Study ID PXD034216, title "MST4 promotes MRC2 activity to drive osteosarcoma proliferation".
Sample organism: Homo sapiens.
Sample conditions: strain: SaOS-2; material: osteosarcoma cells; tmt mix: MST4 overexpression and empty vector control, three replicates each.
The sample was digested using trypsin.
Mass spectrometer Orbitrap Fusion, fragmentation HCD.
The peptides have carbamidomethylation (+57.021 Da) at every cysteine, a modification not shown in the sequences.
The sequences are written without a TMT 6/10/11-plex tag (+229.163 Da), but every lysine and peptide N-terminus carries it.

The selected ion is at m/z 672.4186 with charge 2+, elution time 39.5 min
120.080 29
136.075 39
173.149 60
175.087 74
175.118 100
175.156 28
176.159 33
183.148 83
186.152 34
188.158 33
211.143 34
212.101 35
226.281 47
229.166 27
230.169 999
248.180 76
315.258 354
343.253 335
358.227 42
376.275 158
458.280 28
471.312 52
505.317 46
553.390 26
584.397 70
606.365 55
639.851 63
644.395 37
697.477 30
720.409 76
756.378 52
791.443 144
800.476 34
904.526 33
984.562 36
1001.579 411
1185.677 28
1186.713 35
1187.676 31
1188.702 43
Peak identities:
376.28,y(1)
505.32,y(2)
606.37,y(3)
720.41,y(4)
791.44,y(5)
904.53,y(6)
1001.58,y(7)
343.25,b(1)
553.39,b(3)
984.56,y(7)-NH3
315.26,a(1)
183.15,PI-CO internal
211.14,PI internal
230.17,intact tag
Best hit: IPIANTEK
Match confidence: 0.99
PTMs: only the fixed ones
Elemental formula: C55[13C]8H108N12[15N]2O17
Explained intensity: 71%
Source protein: Cyclin-T2 (CCNT2, O60583)